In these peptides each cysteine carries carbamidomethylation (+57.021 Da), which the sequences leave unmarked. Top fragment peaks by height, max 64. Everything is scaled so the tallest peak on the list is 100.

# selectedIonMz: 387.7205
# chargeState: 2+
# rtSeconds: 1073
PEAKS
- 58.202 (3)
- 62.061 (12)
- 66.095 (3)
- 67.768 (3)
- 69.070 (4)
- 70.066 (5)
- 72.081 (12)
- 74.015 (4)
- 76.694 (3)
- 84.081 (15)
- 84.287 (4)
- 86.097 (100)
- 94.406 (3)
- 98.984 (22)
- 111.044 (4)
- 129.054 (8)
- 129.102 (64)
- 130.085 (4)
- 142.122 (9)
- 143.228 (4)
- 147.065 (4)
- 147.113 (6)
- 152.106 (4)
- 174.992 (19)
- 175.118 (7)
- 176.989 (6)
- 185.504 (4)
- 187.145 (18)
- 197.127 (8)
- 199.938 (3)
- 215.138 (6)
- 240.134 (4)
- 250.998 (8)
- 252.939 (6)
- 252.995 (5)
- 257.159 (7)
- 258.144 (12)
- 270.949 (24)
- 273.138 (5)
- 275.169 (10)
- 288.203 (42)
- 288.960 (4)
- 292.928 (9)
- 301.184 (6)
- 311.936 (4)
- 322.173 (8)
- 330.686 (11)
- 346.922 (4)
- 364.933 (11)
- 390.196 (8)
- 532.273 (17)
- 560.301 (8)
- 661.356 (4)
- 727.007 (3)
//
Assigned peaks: y1 +K = 147.113, y2 +Q = 275.169, y3 +D = 390.196, y5 +AV = 560.301, y6 +T = 661.356, b2 +IT = 215.138, y1-H2O = 129.102, y1-NH3 = 130.085, y2-H2O = 257.159, y2-NH3 = 258.144, y6-H2O(2+) = 322.173, b2-H2O = 197.127, a2 = 187.145, immonium V = 72.081, immonium K-NH3 = 84.081, immonium L/I = 86.097
ID: ITAVDQK
Confidence: high
Formula: C33H59N9O12
Calculated mass: 773.4283 Da
Backbone bonds with an ion: 5 of 6
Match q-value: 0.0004
Protein: OxdC1 (BATR1942_09125, A0ABM5LXZ9)
Residues: 118-124
Observed mass: 773.426 Da

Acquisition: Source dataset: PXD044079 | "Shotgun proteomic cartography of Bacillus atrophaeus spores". The sample under study is from Bacillus atrophaeus ATCC 9372. Experimental condition: strain: ATCC 9372; material: spores; extract: SDS-PAGE single band, trypsin digest. Cleaved with trypsin. The instrument used was Q Exactive HF.